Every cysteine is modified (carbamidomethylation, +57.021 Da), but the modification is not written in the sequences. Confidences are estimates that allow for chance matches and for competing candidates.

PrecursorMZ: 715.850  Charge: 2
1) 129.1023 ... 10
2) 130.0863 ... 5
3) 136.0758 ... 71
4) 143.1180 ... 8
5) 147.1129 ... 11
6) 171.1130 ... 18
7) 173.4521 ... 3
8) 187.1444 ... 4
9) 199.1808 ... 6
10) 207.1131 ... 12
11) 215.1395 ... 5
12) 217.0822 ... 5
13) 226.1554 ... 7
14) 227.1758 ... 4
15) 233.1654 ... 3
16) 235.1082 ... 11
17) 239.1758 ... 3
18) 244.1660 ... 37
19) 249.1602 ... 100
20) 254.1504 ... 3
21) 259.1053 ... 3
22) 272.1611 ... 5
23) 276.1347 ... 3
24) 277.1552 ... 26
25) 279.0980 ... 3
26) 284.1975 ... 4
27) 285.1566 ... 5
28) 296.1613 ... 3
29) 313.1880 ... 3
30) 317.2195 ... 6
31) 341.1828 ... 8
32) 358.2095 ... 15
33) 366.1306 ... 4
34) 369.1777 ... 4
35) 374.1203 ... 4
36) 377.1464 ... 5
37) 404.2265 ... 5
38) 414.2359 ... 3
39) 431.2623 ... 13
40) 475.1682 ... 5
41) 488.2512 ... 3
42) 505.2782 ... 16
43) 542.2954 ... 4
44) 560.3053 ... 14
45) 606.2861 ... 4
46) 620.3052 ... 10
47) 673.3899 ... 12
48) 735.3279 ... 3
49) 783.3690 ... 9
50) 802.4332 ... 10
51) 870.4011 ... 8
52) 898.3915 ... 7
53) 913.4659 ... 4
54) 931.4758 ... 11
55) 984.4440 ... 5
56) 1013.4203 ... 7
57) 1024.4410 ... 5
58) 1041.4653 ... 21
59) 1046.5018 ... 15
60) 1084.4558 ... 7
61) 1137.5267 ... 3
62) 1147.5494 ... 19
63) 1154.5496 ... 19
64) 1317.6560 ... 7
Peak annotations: 129.1023 is y1-H2O; 130.0863 is y1-NH3; 136.0758 is immonium Y; 147.1129 is y1; 199.1808 is internal-IL-CO; 226.1554 is y2-H2O; 227.1758 is internal-IL; 244.1660 is y2; 249.1602 is a2; 259.1053 is internal-GNS; 277.1552 is b2; 279.0980 is internal-YD; 285.1566 is internal-LGN; 341.1828 is y3-NH3; 358.2095 is y3; 366.1306 is internal-SYD; 377.1464 is internal-DFN; 488.2512 is y4-NH3; 505.2782 is y4; 620.3052 is y5; 783.3690 is y6; 870.4011 is y7; 984.4440 is y8; 1024.4410 is y9-NH3; 1041.4653 is y9; 1137.5267 is y10-NH3; 1154.5496 is y10
Suggested sequence: YILGNSYDFNPK
P(correct): 0.99
Other candidates: none in contention
Mods: none
Elemental formula: C67H95N15O20
Monoisotopic mass: 1429.6878 Da
Protein's organism: Fusobacterium nucleatum
Order taken from the database: Y1-I2
Probably mixed in: IGLTDEEIENGLK/2 at m/z 715.87, with 171.1130 is b2; 284.1975 is b3; 317.2195 is y3; 431.2623 is y4; 560.3053 is y5; 673.3899 is y6; 802.4332 is y7; 931.4758 is y8; 1046.5018 is y9; 1147.5494 is y10; 1317.6560 is y12

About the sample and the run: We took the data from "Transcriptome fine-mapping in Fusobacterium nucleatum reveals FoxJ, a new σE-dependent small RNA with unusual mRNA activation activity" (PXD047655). The sample originates from Fusobacterium nucleatum subsp. nucleatum ATCC 23726. Experimental condition: strain: ATCC 23726; material: cells; genome: NZ_CP028109.1. The protease used was trypsin. Spectra were acquired by HCD fragmentation; the instrument was Orbitrap Fusion.